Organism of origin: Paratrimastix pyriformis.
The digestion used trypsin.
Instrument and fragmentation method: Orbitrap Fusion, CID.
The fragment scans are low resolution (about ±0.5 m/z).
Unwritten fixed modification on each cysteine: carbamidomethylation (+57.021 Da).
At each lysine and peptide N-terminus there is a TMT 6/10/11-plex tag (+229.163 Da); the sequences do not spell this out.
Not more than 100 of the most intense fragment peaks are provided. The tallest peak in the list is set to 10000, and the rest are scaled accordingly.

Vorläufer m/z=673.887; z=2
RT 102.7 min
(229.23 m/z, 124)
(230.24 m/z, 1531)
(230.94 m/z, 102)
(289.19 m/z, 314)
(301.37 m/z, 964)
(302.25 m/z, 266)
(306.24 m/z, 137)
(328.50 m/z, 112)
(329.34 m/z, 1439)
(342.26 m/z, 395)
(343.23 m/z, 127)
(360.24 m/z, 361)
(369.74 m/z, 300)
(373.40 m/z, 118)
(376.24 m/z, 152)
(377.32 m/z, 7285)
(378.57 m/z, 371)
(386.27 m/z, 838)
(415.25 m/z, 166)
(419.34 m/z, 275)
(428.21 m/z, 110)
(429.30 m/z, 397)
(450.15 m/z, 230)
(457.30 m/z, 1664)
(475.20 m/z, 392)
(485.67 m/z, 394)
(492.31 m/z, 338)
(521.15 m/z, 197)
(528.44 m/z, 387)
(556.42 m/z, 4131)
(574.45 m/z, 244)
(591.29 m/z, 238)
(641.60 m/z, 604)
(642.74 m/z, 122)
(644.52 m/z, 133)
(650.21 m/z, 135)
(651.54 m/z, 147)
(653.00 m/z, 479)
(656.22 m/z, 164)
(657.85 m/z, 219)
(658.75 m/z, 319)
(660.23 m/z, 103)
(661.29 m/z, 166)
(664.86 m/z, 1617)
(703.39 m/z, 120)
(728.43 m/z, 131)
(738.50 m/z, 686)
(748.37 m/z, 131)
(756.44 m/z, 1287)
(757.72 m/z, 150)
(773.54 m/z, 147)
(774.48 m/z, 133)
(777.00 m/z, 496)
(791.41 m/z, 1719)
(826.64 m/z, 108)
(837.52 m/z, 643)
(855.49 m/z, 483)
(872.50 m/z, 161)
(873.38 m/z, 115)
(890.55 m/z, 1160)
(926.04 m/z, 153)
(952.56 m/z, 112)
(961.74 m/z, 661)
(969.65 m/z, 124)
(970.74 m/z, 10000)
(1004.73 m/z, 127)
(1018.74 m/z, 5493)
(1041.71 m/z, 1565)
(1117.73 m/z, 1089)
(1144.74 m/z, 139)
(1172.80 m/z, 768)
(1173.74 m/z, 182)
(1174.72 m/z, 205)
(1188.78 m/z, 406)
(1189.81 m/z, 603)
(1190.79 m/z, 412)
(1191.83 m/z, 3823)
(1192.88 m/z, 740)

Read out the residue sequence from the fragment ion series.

The precursor sits at m/z 673.887 with charge 2+, so the neutral mass is 1345.759 Da.

Start at 19.018 (water plus a proton) and follow the y series from the C-terminus:
y? 377.32: +358.30 = a gap of unknown composition
y? 492.31: +114.99 = D
y? 591.29: +98.98 = V
y? 791.41: +200.12 = a gap consistent with A + E, or L/I + S, or T + V
y? 890.55: +99.14 = V
y? 961.74: +71.19 = A
y? 1018.74: +57.00 = G
From the end of the y ladder to the whole peptide (MH+): 328.03 = V with the terminal +229.16

Series: b; read from: N-terminus; start: a proton (1.007):
b1 329.34: +328.33 = V with the terminal +229.16
b2 386.27: +56.93 = G
b3 457.30: +71.03 = A
b4 556.42: +99.12 = V
b6 756.44: +200.02 = a gap consistent with A + E, or L/I + S, or T + V
b7 855.49: +99.05 = V
b8 970.74: +115.25 = D
b9 1041.71: +70.97 = A
b10 1172.80: +131.09 = M
MH+ minus water minus the last b ion: 155.96 = R

Partial sequence: VGAV(200.02 Da)VDAMR.

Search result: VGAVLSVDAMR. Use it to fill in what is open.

200.02 = LS (calculated 200.116)
The whole peptide comes to 1345.759 Da, against 1345.759 measured.

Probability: 99%
Fragment annotation: 377.32: y3, 492.31: y4, 591.29: y5, 791.41: y7, 890.55: y8, 961.74: y9, 1018.74: y10, 329.34: b1, 386.27: b2, 457.30: b3, 556.42: b4, 756.44: b6, 855.49: b7, 970.74: b8, 1041.71: b9, 1172.80: b10, 289.19: y2-17, 360.24: y3-17, 475.20: y4-17, 574.45: y5-17, 738.50: b6-18, 837.52: b7-18, 301.37: a1, 429.30: a3, 528.44: a4, 641.60: a5, 664.86: precursor-18^2, 1173.74: b10 iso1